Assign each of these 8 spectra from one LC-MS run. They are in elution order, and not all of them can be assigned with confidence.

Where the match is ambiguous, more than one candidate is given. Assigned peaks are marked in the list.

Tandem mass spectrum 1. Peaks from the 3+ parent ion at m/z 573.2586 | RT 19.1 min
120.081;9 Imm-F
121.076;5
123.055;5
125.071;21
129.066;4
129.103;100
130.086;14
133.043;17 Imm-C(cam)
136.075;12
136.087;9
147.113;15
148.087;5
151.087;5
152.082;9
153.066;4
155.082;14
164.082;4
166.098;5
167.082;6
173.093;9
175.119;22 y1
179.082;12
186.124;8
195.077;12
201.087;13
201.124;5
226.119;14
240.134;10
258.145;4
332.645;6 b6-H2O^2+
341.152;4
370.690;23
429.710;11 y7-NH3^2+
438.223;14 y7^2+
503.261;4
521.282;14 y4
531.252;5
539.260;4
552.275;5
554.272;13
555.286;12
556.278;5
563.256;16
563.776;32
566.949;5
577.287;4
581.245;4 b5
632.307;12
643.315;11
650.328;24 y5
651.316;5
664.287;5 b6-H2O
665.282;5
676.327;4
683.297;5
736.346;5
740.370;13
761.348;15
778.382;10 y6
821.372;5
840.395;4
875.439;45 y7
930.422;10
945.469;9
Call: NNHSQTC(cam)PQEQAFR via the M+1 peak (90%)
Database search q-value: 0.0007
Residues whose order the peaks leave open: N1-Q5, T6-C7, Q11-F13

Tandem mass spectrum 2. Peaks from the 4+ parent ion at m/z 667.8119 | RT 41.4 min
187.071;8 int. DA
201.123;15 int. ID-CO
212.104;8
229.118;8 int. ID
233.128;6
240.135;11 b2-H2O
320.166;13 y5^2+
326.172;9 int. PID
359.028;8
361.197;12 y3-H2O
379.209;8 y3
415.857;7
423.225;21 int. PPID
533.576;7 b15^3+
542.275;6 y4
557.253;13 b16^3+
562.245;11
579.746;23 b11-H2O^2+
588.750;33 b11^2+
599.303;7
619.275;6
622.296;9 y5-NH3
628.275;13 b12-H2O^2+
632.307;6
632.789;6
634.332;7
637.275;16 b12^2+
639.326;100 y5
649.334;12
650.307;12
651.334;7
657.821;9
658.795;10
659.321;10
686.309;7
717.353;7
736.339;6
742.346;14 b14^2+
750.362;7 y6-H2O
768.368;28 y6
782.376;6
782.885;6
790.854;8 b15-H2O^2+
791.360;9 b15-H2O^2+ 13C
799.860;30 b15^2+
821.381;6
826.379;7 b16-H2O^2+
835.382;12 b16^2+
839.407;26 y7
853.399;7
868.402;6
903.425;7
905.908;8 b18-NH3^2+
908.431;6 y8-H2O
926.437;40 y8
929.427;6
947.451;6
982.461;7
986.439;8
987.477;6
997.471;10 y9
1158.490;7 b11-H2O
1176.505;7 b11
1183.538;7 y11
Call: EKTATC(cam)HSSSSPPIDAASAEPYGFR via the M+2 peak (99%)
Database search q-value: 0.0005
From protein: Microtubule-associated protein 1B (MAP1B, P46821)
Residues whose order the peaks leave open: E1-S11, P13-I14, G23-R25

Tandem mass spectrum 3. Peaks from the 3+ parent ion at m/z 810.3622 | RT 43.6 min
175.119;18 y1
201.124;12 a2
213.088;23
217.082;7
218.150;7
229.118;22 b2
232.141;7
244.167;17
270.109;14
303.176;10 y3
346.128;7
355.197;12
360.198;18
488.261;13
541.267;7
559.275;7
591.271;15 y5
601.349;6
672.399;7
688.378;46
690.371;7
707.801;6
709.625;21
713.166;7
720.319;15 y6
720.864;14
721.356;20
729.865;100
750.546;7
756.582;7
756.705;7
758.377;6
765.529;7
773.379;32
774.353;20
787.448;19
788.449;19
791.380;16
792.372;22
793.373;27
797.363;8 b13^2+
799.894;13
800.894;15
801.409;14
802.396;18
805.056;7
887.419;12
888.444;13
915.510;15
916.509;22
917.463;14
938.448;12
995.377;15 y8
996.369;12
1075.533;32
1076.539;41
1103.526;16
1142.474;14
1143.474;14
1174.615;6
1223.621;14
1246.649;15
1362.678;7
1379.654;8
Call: VEVKPYVLDDQM(ox)C(cam)DEC(cam)QGAR via the M+1 peak (80%)

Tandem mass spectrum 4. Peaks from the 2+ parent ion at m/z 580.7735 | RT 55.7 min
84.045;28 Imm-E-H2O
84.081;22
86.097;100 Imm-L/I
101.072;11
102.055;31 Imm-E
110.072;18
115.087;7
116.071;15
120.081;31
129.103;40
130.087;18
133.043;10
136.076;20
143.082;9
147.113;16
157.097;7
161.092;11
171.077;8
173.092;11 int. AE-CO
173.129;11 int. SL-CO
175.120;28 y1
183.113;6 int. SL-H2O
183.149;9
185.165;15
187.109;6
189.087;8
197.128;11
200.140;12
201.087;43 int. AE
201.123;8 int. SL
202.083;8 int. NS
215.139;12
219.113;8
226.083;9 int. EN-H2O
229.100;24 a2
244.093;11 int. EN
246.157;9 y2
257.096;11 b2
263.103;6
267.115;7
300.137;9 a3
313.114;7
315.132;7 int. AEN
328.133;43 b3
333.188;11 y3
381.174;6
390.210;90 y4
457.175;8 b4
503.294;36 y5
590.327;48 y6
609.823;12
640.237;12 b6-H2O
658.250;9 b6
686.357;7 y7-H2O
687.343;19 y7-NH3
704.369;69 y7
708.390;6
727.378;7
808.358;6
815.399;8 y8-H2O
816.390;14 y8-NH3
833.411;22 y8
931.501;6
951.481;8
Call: C(pyrocam)LAENSLGSAR (75%)

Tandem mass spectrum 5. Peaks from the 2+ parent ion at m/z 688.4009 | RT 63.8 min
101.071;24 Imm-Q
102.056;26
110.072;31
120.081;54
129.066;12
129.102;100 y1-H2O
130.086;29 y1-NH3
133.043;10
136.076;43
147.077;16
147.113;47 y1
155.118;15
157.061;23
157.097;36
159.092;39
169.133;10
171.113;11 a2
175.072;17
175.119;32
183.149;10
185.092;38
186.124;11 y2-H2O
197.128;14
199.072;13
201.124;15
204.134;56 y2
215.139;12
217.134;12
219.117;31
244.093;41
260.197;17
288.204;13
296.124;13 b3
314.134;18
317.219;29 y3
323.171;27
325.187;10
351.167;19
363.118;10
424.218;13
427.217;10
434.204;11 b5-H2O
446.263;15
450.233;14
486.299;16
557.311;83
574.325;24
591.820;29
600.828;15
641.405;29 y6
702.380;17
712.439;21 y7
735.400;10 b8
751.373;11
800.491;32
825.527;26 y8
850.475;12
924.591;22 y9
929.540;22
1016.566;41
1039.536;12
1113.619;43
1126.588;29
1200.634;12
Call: TPN(-nh3)GVVLAPVQLGK (70%)

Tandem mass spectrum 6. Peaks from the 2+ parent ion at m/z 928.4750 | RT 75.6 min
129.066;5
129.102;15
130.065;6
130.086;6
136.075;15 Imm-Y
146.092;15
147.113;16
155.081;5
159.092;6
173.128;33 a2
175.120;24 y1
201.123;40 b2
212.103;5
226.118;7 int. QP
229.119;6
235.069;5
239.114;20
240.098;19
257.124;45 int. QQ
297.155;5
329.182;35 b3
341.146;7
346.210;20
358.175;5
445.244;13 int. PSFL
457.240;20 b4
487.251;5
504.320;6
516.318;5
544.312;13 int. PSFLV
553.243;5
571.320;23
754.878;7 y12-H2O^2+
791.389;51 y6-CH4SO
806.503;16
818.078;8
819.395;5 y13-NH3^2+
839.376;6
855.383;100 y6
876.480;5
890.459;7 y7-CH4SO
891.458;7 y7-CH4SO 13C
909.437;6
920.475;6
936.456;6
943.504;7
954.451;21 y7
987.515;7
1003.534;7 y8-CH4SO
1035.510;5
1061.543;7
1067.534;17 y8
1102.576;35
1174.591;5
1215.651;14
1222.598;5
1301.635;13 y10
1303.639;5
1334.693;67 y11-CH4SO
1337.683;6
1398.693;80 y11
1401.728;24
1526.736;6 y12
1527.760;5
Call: SLQQPSFLVPYM(ox)LC(cam)R via the M+1 peak (99%)
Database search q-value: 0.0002
Residues whose order the peaks leave open: S1-L2, S6-F7, P10-C14

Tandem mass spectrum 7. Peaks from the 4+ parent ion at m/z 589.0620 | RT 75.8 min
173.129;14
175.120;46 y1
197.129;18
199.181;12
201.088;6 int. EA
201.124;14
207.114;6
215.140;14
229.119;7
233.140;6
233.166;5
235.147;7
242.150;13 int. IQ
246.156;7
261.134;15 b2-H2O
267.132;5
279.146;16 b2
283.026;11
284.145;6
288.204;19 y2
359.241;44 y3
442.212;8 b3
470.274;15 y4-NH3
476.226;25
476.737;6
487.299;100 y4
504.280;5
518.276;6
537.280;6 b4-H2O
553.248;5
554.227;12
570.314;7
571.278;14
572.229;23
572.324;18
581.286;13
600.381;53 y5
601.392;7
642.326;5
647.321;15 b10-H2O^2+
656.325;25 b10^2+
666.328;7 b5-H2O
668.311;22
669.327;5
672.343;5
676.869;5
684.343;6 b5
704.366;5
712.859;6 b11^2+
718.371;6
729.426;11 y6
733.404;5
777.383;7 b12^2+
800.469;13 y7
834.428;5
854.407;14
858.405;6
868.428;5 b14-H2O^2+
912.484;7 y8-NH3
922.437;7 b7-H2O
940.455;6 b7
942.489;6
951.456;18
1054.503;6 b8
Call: (ac)-VHYLEQQNKEIEAEIQALR (85%)
Precursor mass error: +4.9 ppm
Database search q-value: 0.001
Residues whose order the peaks leave open: V1-H2, L4-E5, K9-E10

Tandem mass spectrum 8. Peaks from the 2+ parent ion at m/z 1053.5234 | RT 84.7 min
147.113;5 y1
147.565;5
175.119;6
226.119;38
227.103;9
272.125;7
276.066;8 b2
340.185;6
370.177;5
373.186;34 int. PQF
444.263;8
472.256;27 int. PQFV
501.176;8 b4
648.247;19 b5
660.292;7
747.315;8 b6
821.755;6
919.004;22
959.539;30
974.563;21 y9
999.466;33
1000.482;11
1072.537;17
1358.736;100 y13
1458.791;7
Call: DC(cam)PQFVPASEPNFLLGVSK via the M+1 peak (90%)
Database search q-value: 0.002
From protein: Major intrinsically disordered Notch2-binding receptor 1 (MINAR1, Q9UPX6)
Residues whose order the peaks leave open: D1-C2, P3-Q4, P7-E10, P11-S18

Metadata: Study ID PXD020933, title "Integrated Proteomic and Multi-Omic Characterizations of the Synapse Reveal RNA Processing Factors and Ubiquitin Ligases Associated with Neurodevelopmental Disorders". The study's record names Homo sapiens and Mus musculus. The study maps the composition of the excitatory synapse by proteomics of postsynaptic density (PSD) preparations from human iPSC-derived induced neurons and third-trimester fetal human cortex. It also maps the interactors of the neurodevelopmental disorder proteins CUL3 and DDX3X by immunoprecipitation from adult mouse cortex, with IgG as control. PSD fractionation (sucrose/Triton/deoxycholate) or antibody immunoprecipitation from cortex lysate; SDS-PAGE, gel slices trypsin-digested, peptides extracted, stage-tip desalting; nanoLC (EASY-nLC1200) on Q Exactive Plus Orbitrap. Experimental condition: strain: hiPSC-derived induced neurons; material: induced neurons; time: 3 weeks; extract: postsynaptic density fraction. Proteolytic enzyme: trypsin. Fragmentation | HCD.